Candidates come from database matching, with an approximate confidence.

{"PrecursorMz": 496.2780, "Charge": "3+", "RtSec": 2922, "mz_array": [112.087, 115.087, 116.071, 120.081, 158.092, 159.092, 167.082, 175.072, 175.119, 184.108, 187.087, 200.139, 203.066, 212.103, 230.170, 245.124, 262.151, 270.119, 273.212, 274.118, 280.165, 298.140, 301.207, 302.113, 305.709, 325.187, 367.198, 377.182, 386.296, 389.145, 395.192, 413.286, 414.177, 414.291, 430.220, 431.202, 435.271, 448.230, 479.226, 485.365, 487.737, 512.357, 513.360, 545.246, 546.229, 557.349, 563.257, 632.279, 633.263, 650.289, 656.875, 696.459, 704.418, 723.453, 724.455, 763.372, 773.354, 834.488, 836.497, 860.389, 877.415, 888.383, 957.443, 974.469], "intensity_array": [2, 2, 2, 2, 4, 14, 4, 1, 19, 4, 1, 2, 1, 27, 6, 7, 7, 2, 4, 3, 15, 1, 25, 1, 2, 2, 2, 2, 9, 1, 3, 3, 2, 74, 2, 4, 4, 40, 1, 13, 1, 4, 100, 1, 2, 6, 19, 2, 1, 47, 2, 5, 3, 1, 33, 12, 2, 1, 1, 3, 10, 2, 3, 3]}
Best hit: [TMT6plex]-ALVPNISDWSR, confident, 99%
PTMs: a TMT 6/10/11-plex tag on the N-terminus | Molecular formula: C64[13C]4H108N17[15N]O19 | Explained intensity: 88% | Bond coverage: 10 of 10 | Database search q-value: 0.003
Assigned peaks:
immonium R-NH3	112.09
y1-NH3	158.09
immonium W	159.09
internal-SD-CO	175.07
y1	175.12
internal-PN-CO	184.11
internal-SD	203.07
internal-PN	212.10
intact tag	230.17
y2-NH3	245.12
y2	262.15
a1	273.21
internal-WS	274.12
b1	301.21
internal-DW	302.11
internal-PNI	325.19
a2	386.30
internal-SDW	389.15
b2	414.29
y3-H2O	430.22
y3-NH3	431.20
y3	448.23
y8-NH3(2+)	479.23
a3	485.37
y8(2+)	487.74
b3	513.36
y4-H2O	545.25
y4-NH3	546.23
y4	563.26
y5-H2O	632.28
y5-NH3	633.26
y5	650.29
a5	696.46
b5	724.46
y6	763.37
y7-NH3	860.39
y7	877.42
y8-NH3	957.44
y8	974.47

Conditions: The sample was sourced from Eriocheir sinensis. Experimental condition: material: androgenic gland. Digestion protease: trypsin. Acquisition: HCD on Q Exactive HF.